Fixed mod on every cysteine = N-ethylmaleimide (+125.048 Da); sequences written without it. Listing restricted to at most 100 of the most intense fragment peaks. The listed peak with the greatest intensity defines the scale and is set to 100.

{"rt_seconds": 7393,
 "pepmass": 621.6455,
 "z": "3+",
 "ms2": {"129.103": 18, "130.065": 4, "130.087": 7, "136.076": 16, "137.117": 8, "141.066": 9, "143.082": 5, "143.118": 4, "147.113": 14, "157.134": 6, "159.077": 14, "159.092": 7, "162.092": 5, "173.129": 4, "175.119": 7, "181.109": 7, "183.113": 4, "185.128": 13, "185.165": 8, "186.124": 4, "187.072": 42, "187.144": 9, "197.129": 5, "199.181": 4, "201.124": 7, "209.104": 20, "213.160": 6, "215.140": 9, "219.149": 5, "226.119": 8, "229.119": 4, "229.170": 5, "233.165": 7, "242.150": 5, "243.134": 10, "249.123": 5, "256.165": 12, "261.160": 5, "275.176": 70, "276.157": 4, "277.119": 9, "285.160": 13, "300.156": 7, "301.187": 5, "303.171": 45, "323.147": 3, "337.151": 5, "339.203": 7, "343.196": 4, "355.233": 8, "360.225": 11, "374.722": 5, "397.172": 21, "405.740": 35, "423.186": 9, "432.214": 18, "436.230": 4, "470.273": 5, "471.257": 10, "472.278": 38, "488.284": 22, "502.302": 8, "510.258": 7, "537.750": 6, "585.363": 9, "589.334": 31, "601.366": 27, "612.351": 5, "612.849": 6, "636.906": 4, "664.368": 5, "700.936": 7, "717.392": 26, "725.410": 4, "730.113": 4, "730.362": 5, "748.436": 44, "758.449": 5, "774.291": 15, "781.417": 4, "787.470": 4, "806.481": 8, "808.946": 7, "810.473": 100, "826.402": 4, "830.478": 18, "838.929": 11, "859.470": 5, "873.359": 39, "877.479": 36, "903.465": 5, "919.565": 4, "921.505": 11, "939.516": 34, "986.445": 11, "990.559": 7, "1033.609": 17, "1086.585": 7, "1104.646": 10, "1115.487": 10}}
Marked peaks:
y1-H2O 129.103
y1-NH3 130.087
y1 147.113
a2 159.077
b2 187.072
y5(2+) 301.187
y3-NH3 343.196
y3 360.225
y6(2+) 374.722
y4-H2O 470.273
y4-NH3 471.257
y4 488.284
y5 601.366
y6 748.436
b7 774.291
y13(2+) 781.417
y14(2+) 838.929
y7-H2O 859.470
b8 873.359
y7 877.479
b9 986.445
y8 990.559
b10 1115.487
Proposed peptides:
1) GEDNDKDVLEFLQNVK (0.99)
Precursor mass error: +4.8 ppm
Bond coverage: 10 of 15
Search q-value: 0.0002
Protein: Carboxylic ester hydrolase (alpha-Est7, Q9VIB5)
Species: Drosophila melanogaster
Order taken from the database: G1-E2, N4-D7, N14-V15

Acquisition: Organism of origin: Drosophila melanogaster. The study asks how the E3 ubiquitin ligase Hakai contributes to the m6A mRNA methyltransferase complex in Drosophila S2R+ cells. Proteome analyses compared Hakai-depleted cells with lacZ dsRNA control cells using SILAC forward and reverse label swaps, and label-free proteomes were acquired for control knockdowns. Recorded for this sample: strain: S2R+; material: cells; silac mix: Hakai knockdown (heavy) vs lacZ control knockdown (light), forward. Digestion protease: trypsin. Tandem mass spectra were obtained on Q Exactive Plus by means of HCD fragmentation.